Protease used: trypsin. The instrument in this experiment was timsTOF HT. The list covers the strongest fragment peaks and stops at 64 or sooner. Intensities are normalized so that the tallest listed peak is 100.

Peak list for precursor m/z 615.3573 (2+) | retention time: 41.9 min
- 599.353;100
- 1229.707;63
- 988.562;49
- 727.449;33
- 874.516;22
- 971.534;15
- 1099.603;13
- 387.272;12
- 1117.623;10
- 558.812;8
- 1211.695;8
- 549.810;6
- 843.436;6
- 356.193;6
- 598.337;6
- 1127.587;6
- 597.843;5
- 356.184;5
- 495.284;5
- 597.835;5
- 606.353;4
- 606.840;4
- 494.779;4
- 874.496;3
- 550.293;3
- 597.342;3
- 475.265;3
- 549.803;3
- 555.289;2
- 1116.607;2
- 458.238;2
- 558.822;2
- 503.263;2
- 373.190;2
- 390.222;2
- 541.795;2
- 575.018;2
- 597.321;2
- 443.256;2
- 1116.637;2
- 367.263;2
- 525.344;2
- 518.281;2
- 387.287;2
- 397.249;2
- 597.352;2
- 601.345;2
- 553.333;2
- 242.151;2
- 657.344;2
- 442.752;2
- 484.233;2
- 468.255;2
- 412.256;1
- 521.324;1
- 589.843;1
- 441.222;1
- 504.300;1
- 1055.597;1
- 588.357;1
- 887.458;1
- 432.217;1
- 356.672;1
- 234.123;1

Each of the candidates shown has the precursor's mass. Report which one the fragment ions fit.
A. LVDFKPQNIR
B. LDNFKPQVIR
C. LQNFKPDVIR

Choose C, LQNFKPDVIR. Matched b and y ion counts: 3 for A, 5 for B and 13 for C.

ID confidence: 0.99
Peak labels:
mz,ion
242.151,b2
356.193,b3
387.272,y3
475.265,a4
494.779,y8++
503.263,b4
549.803,y9-H2O++
550.293,y9-NH3++
558.812,y9++
599.353,y5
606.353,parent-H2O++
606.840,parent-NH3++
727.449,y6
843.436,b7
874.516,y7
971.534,y8-NH3
988.562,y8
1055.597,b9
1099.603,y9-NH3
1116.607,y9
1229.707,parent